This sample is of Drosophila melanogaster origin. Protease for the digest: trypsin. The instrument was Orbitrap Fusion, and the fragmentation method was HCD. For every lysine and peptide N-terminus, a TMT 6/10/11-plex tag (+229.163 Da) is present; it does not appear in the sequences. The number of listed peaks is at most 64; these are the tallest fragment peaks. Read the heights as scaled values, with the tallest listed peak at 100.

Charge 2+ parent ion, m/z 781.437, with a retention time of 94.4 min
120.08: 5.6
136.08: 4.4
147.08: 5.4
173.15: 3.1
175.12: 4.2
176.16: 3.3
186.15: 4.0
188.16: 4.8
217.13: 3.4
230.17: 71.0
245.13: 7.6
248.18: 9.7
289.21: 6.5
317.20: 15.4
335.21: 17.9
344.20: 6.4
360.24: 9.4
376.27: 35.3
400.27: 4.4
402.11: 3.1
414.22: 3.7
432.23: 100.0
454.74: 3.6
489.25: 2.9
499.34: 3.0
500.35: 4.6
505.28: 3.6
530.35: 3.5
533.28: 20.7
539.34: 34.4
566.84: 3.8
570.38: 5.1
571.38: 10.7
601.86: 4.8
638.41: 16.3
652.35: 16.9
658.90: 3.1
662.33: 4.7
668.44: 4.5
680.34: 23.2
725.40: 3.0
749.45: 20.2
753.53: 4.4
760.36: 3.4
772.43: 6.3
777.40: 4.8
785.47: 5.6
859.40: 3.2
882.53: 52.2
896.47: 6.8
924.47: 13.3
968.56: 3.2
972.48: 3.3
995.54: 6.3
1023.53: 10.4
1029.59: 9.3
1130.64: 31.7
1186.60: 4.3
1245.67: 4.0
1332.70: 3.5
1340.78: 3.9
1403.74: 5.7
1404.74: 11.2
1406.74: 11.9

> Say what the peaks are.
y1+ = 376.27, y2+ = 539.34, y3+ = 638.41, y4+ = 785.47, y5+ = 882.53, y6+ = 1029.59, y7+ = 1130.64, y8+ = 1245.67, b1+ = 317.20, b2+ = 432.23, b3+ = 533.28, b4+ = 680.34, b5+ = 777.40, b6+ = 924.47, b7+ = 1023.53, b8+ = 1186.60, b2-H2O+ = 414.22, b4-H2O+ = 662.33, a1+ = 289.21, a3+ = 505.28, a4+ = 652.35, a6+ = 896.47, a7+ = 995.54, precursor-H2O++ = 772.43, int FP-CO = 217.13, int FP = 245.13, int PFV = 344.20, imm(F) = 120.08, imm(Y) = 136.08, cleaved tag = 230.17

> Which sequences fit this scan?
SDTFPFVYK (confident, 99%)

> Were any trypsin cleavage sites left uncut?
The peptide contains none.

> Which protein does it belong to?
NADH dehydrogenase [ubiquinone] 1 beta subcomplex subunit 7 (ND-B18, Q9VXZ0), residues 69 to 77.

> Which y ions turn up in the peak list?
y1, y2, y3, y4, y5, y6, y7 and y8.

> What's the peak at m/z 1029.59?
The peak at m/z 1029.59 is the ion y6+, which here means the last 6 residues (FPFVYK), charge 1+.